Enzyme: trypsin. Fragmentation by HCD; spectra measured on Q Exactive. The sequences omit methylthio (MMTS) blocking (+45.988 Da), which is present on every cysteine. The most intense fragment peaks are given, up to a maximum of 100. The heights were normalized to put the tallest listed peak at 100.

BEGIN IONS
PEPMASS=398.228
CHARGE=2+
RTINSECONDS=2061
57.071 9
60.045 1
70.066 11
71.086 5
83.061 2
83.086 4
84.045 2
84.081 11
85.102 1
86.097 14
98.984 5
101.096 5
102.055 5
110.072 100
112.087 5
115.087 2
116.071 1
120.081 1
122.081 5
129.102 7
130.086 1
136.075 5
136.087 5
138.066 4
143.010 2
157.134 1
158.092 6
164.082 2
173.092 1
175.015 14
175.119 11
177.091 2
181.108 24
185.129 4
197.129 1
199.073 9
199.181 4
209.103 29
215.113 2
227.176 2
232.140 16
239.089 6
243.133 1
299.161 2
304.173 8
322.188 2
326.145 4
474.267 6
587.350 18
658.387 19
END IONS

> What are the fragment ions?
y1 at 175.119 | y2 at 232.140 | y4 at 474.267 | y5 at 587.350 | y6 at 658.387 | b2 at 209.103 | b3 at 322.188 | y1-NH3 at 158.092 | y2-NH3 at 215.113 | b3-H2O at 304.173 | a2 at 181.108 | internal AL-CO at 157.134 | internal AL at 185.129 | internal LL-CO at 199.181 | internal LL at 227.176 | internal LE at 243.133 | immonium E-H2O at 84.045 | immonium L/I at 86.097 | immonium E at 102.055 | immonium H at 110.072 | immonium R-NH3 at 112.087

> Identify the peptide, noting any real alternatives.
HALLEGR
Probability: 99%

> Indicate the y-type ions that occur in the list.
y1, y2, y4, y5 and y6.

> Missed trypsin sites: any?
None.